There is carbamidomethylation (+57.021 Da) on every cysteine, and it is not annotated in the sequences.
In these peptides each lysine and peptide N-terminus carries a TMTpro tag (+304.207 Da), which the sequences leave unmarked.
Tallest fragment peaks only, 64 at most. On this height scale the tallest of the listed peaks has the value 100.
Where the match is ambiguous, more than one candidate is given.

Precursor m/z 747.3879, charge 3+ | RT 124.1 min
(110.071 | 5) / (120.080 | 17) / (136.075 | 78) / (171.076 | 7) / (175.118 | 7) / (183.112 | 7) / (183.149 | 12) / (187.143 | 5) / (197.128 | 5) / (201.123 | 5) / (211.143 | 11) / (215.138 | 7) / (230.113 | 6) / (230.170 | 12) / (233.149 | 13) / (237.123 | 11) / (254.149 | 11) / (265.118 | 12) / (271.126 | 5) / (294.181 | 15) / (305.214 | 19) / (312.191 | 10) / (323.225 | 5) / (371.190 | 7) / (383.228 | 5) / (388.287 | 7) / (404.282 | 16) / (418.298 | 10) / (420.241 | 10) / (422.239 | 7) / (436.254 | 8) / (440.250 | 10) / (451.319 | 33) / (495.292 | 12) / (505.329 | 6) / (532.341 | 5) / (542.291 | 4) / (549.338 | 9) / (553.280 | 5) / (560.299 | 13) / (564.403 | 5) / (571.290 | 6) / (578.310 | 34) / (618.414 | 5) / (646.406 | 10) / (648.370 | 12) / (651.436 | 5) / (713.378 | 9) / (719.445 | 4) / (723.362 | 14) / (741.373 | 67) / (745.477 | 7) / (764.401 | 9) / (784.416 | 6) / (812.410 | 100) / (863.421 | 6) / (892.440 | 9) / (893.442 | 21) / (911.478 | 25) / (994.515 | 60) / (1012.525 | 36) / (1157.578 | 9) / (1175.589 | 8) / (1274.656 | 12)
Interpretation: DGTYAVTYVPLTAGMYTL (secure, 99%)
Modified residues: only the fixed ones; Elemental formula: C97[13C]7H159N19[15N]2O31S; Calculated monoisotopic mass: 2239.1407 Da; Error: +0.5 ppm; Source protein: Filamin-B (Flnb, Q80X90); Position in protein: 1187-1204; Taxon: Mus musculus; Neutral mass: 2239.142 Da; Cleavage: one end was not made by the enzyme; Order not fixed by the main ion series: G2-T3, P10-Y16, T17-L18
Annotated peaks: 136.075: immonium Y, 183.112: int(VT-H2O), 183.149: int(PL-CO), 197.128: int(VP), 201.123: int(VT), 211.143: int(PL), 215.138: y2-H2O, 230.113: int(TAG), 233.149: y2, 237.123: int(TY-CO), 265.118: int(TY), 294.181: int(PLT-H2O), 305.214: whole tag, 312.191: int(PLT), 383.228: int(PLTA), 420.241: b1, 440.250: int(PLTAG), 560.299: b3-H2O, 571.290: int(PLTAGM), 578.310: b3, 713.378: a4, 723.362: b4-H2O, 741.373: b4, 784.416: a5, 812.410: b5, 911.478: b6, 994.515: b7-H2O, 1012.525: b7, 1157.578: b8-H2O, 1175.589: b8, 1274.656: b9

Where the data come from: The sample material stems from Mus musculus. Conditions of this sample: material: chondrocytes; extract: total protein (unenriched); fraction: 09. Enzyme used for proteolysis: trypsin. Instrument: Orbitrap Fusion Lumos.